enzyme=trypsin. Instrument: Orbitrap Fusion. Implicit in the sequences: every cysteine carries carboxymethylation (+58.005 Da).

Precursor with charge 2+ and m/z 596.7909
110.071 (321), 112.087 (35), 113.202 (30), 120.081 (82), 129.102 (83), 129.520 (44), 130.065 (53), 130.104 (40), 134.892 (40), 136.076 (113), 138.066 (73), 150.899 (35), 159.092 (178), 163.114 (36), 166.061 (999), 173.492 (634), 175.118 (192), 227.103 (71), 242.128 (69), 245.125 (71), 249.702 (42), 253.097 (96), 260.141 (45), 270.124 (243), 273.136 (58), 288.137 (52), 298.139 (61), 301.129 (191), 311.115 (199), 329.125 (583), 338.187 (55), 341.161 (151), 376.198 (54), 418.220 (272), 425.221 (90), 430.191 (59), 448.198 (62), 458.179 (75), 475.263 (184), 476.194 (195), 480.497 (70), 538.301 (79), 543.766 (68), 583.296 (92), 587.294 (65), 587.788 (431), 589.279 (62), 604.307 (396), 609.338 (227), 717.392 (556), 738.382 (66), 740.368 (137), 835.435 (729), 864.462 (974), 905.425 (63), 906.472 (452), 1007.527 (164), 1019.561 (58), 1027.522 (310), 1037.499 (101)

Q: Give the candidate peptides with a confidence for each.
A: [Formyl]-HYFIEVNSR
Estimated probability: 0.90
Alternatives: none close

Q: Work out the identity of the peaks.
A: immonium H 110.071 | immonium R-NH3 112.087 | immonium F 120.081 | immonium Y 136.076 | a(1) 138.066 | b(1) 166.061 | y(1) 175.118 | y(2)-NH3 245.125 | a(2) 301.129 | b(2)-H2O 311.115 | b(2) 329.125 | y(3) 376.198 | int EVNS 430.191 | a(3) 448.198 | b(3)-H2O 458.179 | y(4) 475.263 | b(3) 476.194 | p-H2O²⁺ 587.788 | b(4) 589.279 | y(5) 604.307 | y(6) 717.392 | y(7) 864.462 | y(8) 1027.522

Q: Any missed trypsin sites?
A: No missed sites.

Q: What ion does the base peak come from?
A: m/z 166.061, ion b(1), the first residue (H), charge 1+.